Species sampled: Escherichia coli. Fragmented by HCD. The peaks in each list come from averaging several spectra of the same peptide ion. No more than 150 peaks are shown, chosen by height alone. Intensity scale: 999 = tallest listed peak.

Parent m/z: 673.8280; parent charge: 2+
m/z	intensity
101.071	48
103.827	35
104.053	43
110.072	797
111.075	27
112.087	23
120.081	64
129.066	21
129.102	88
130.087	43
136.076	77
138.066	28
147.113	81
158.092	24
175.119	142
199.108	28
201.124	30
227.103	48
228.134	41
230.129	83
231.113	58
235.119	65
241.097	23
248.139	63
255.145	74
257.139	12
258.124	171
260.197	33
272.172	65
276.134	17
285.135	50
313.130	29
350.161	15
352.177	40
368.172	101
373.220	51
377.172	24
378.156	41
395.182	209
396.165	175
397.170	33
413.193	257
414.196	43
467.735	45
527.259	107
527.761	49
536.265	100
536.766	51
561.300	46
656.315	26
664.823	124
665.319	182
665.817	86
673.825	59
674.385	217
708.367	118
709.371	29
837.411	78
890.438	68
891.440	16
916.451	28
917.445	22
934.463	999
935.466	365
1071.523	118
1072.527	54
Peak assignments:
y(1) +R: 175.12
y(2) +P: 272.17
y(3) +T: 373.22
y(5) +TS: 561.30
y(6) +F: 708.37
y(7) +E: 837.41
y(8) +P: 934.46
y(8)(2+): 467.74
y(9) +H: 1071.52
y(9)(2+): 536.27
b(2) +QF: 276.13
b(3) +H: 413.19
y(1)-17: 158.09
y(2)-17: 255.15
y(8)-18: 916.45
y(9)-18(2+): 527.26
b(2)-18: 258.12
b(3)-18: 395.18
b(3)-17: 396.17
a(1): 101.07
a(2): 248.14
precursor-18(2+): 664.82
precursor-17(2+): 665.32
precursor(2+): 673.83
internal TP: 199.11
internal PE: 227.10
internal HP: 235.12
internal FH-28: 257.14
internal FH: 285.14
immonium H: 110.07
immonium R-17: 112.09
immonium F: 120.08
immonium H isotope: 111.08
b(3)-17 isotope: 397.17
b(3) isotope: 414.20
y(9)-18(2+) isotope: 527.76
y(9)(2+) isotope: 536.77
precursor-17(2+) isotope: 665.82
y(6) isotope: 709.37
y(8)-18 isotope: 917.45
y(8) isotope: 935.47
y(9) isotope: 1072.53
Suggested sequence: QFHPEFTSTPR
Probability correct: 99%
Modified residues: none
Molecular formula: C61H87N17O18
Calculated monoisotopic mass: 1345.6415 Da
Share of listed intensity explained: 80%
Protein match: CTP synthase (pyrG, P0A7E5)
Organism: Escherichia coli
Residues the ladder does not order: Q1-F2, T7-S8